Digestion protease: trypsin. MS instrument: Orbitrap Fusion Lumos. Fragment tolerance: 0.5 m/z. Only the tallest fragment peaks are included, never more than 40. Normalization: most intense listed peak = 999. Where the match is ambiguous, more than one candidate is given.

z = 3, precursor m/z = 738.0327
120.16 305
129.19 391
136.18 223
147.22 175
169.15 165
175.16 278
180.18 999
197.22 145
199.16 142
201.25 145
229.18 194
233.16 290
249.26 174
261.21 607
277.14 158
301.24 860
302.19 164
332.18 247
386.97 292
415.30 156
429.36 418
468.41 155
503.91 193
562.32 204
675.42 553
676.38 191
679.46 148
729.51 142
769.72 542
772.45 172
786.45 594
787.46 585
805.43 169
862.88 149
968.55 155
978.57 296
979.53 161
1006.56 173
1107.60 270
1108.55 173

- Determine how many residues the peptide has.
  A total of 20 residues.

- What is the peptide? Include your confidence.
  * IM(ox)LDGEPYAVESSEFVKPGK: very high, 99%

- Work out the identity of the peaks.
  147.22 = y1 | 301.24 = y3 | 429.36 = y4 | 978.57 = y9 | 1107.60 = y10 | 862.88 = y16^2+ | 261.21 = b2 | 772.45 = b7 | 386.97 = b7^2+ | 468.41 = b8^2+ | 1006.56 = b9 | 503.91 = b9^2+ | 129.19 = y1-18 | 233.16 = a2 | 675.42 = b6 or y6 | 769.72 = y14^2+ or b14^2+ | 120.16 = immonium F | 136.18 = immonium Y | 979.53 = y9 isotope | 1108.55 = y10 isotope

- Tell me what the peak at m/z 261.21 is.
  The peak at m/z 261.21 is assigned to b2, which represents the first 2 residues (IM), charge 1+.

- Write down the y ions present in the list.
  y1, y3, y4, y9, y10 and y16.

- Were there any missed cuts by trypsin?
  None were missed.

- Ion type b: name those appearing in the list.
  b2, b7, b8 and b9.